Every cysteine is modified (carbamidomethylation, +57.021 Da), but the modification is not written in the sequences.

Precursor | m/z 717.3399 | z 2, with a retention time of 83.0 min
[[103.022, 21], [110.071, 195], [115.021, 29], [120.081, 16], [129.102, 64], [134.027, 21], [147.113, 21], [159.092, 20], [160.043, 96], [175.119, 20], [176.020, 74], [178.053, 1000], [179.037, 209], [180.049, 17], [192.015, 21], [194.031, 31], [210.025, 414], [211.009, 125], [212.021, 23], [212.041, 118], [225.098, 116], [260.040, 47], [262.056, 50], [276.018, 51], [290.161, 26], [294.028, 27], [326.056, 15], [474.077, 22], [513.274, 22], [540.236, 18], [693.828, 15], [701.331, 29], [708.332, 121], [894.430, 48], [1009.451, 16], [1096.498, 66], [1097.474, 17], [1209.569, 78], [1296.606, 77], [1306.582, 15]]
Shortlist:
  HSLSDGSLETMTR | 0.99
Mass error: +2.5 ppm
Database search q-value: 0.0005
Observed mass: 1432.665 Da
Order not fixed by the main ion series: G6-T12
What each peak is: 110.071 Imm-H; 175.119 y1+; 225.098 b2+; 540.236 b5+; 708.332 prec-H2O++; 894.430 y8+; 1009.451 y9+; 1096.498 y10+; 1209.569 y11+; 1296.606 y12+

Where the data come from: Sample source (organism): Nicotiana benthamiana. The study examines protein partners of Arabidopsis nuclear RNase P and RNase Z, focusing on the tRNA methyltransferase TRM1A. Tagged Arabidopsis TRM1A (CFP-HA) was transiently expressed in Nicotiana benthamiana leaves, alone or together with FLAG-tagged nuclear RNase Z (TRZ3), and co-purifying proteins were identified by immunoprecipitation and mass spectrometry in triplicate. Recorded for this sample: material: leaves; extract: immunoprecipitation. For digestion, trypsin was used. The mass spectrometer used for acquisition was Q Exactive.